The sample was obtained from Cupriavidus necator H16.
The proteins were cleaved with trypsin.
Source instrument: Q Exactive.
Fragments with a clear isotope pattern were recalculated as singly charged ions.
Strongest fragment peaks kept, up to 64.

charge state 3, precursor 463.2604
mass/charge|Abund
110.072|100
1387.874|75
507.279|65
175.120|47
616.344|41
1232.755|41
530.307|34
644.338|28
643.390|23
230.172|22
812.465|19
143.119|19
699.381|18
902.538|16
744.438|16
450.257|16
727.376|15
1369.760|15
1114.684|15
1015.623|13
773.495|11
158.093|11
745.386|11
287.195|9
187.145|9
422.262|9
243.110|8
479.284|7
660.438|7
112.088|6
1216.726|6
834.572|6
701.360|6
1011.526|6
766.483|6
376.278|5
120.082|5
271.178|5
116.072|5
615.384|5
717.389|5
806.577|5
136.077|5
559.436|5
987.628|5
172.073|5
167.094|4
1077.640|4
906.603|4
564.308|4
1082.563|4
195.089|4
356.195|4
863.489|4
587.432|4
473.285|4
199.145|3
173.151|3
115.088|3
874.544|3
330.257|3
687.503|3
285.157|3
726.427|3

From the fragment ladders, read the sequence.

The 3+ precursor ion, m/z 463.2604, has neutral mass 1386.759 Da.

y ions in order from the C-terminus, measured from water plus a proton (19.018):
y1 175.120: +156.102 = R
y? 473.285: +298.165 = residues not identified by this step
y? 530.307: +57.022 = G
y? 643.390: +113.083 = L/I
y? 744.438: +101.048 = T
Subtract the last y ion from the whole peptide (MH+): 643.33 = residues not identified by this step

b series read N-terminus first; origin at a proton (1.007):
b1 287.195: +286.188 = G with the terminal +229.16
b2 450.257: +163.062 = Y
b3 507.279: +57.022 = G
b4 644.338: +137.059 = H
b5 745.386: +101.048 = T

Result: [TMT6plex]-GYGHTLG<298.165>R, incomplete where a mass is shown. L stands for leucine or isoleucine, which have the same mass.

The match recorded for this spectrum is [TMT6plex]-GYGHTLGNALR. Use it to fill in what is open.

Gap 298.165 -> NAL (298.164)
Calculated mass 1386.757 Da; observed 1386.759 Da.

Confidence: 99%
Ion assignments:
110.072	H immonium
112.088	R-NH3 immonium
136.077	Y immonium
158.093	y1-NH3
167.094	internal GH-CO
172.073	internal GN
175.120	y1
195.089	internal GH
230.172	tag ion
243.110	internal GNA
271.178	y2-NH3
285.157	internal LGN
287.195	b1
356.195	internal LGNA
422.262	a2
450.257	b2
473.285	y4
479.284	a3
507.279	b3
530.307	y5
616.344	a4
643.390	y6
644.338	b4
717.389	a5
726.427	y7-H2O
727.376	b5-H2O
744.438	y7
745.386	b5
863.489	y8-H2O
1011.526	b8-H2O
1082.563	b9-H2O